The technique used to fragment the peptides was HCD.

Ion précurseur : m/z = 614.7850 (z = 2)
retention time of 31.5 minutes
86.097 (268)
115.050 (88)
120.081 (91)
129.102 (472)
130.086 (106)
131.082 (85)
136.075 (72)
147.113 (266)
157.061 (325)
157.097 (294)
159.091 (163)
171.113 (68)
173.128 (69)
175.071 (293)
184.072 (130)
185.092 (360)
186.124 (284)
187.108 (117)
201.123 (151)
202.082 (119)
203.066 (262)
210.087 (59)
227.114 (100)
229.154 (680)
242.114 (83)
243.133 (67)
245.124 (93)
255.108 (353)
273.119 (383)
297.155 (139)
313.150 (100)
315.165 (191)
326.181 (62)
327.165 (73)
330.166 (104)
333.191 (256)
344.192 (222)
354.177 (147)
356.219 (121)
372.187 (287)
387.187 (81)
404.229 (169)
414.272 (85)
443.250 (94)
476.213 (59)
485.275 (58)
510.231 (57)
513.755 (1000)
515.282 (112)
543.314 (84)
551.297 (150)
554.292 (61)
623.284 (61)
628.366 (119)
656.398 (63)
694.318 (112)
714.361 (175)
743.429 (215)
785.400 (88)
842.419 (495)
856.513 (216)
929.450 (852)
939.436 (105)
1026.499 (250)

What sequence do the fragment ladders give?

Precursor: m/z 614.7850; charge: 2+; neutral mass: 1227.555 Da.

For the y series, read from the C-terminus and start from water plus a proton (19.018):
y1 147.113: +128.095 = K
y2 333.191: +186.078 = W
y3 404.229: +71.038 = A
y4 551.297: +147.068 = F
y5 714.361: +163.064 = Y
y6 785.400: +71.039 = A
y7 842.419: +57.019 = G
y8 929.450: +87.031 = S
y9 1026.499: +97.049 = P
Last y ion to MH+: 202.06 = possibly A + M, or D + S (order not shown)

From these steps alone: <202.06>PSGAYFAWK.

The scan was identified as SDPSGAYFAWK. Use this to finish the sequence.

Gap 202.06 -> SD (202.059)
Its calculated mass is 1227.556 Da, and the precursor gives 1227.555.

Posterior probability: 0.99
Ion assignments:
- 147.11: y1 +K
- 333.19: y2 +W
- 404.23: y3 +A
- 551.30: y4 +F
- 714.36: y5 +Y
- 785.40: y6 +A
- 842.42: y7 +G
- 929.45: y8 +S
- 1026.50: y9 +P
- 513.76: y9^2
- 203.07: b2 +SD
- 129.10: y1-18
- 130.09: y1-17
- 175.07: a2
- 242.11: int(PSG)
- 313.15: int(PSGA)
- 476.21: int(PSGAY)
- 623.28: int(PSGAYF)
- 120.08: imm. F
- 136.08: imm. Y
- 159.09: imm. W